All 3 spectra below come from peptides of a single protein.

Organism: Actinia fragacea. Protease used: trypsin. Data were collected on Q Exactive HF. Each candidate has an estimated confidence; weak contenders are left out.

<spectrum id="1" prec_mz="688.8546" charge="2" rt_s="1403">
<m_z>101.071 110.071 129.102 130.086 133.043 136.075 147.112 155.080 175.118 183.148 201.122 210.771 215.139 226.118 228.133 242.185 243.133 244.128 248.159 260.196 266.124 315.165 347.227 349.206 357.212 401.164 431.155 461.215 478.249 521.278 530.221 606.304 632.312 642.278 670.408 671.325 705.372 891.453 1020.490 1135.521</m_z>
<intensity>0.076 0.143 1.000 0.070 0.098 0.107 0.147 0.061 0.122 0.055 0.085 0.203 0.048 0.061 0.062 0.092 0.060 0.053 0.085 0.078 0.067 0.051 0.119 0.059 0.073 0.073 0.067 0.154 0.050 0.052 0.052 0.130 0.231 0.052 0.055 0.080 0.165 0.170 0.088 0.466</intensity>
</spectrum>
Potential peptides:
1. LKDEWVQETTK (99%)
Interpreted peaks: 147.112 y1, 248.159 y2, 349.206 y3, 478.249 y4, 606.304 y5, 705.372 y6, 891.453 y7, 1020.490 y8, 1135.521 y9, 632.312 y10++, 242.185 b2, 357.212 b3, 129.102 y1-H2O, 130.086 y1-NH3, 431.155 internal DEW, 530.221 internal DEWV, 101.071 immonium Q

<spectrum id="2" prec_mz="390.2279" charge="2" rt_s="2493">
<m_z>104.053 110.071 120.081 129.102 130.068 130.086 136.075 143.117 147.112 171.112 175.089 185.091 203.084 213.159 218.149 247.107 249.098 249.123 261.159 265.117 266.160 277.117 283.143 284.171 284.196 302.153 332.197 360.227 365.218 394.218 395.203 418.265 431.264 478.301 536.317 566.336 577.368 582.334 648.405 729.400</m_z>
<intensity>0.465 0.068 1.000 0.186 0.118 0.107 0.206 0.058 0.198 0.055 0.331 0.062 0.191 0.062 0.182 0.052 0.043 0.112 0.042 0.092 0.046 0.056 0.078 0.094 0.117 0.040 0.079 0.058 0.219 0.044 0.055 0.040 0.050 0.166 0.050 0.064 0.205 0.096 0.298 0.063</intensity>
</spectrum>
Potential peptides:
1. MAVLFAK (99%)
Interpreted peaks: 147.112 y1, 218.149 y2, 365.218 y3, 478.301 y4, 577.368 y5, 648.405 y6, 203.084 b2, 302.153 b3, 129.102 y1-H2O, 130.086 y1-NH3, 175.089 a2, 143.117 internal AV-CO, 171.112 internal AV, 213.159 internal VL, 261.159 internal LF, 284.196 internal AVL, 332.197 internal LFA, 360.227 internal VLF, 431.264 internal AVLF, 104.053 immonium M, 120.081 immonium F

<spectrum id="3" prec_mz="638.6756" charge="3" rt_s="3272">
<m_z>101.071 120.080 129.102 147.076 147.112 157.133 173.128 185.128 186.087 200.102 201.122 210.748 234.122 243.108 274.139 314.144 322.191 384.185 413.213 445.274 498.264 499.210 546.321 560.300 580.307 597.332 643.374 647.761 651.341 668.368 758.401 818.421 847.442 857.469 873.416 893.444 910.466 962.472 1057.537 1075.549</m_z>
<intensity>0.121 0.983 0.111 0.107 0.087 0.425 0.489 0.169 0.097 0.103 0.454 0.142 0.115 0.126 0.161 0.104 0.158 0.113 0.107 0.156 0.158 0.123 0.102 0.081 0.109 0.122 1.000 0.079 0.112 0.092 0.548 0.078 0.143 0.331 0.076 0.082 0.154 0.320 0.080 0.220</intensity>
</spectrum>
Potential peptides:
1. AIANQVAQNFVDPTGQIK (99%)
Interpreted peaks: 147.112 y1, 445.274 y4, 546.321 y5, 643.374 y6, 322.191 y6++, 758.401 y7, 857.469 y8, 185.128 b2, 498.264 b5, 597.332 b6, 668.368 b7, 910.466 b9, 1057.537 b10, 129.102 y1-H2O, 580.307 b6-NH3, 651.341 b7-NH3, 893.444 b9-NH3, 157.133 a2, 186.087 internal AN, 200.102 internal AQ, 243.108 internal NQ, 314.144 internal ANQ, 384.185 internal PTGQ, 413.213 internal ANQV, 101.071 immonium Q, 120.080 immonium F

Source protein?
Vinculin (LOC116293823, A0A6P8HPZ5, Actinia tenebrosa).

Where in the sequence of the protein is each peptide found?
AIANQVAQNFVDPTGQIK (479-496), LKDEWVQETTK (588-598), MAVLFAK (831-837).

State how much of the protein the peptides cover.
36 of 970 residues (4%).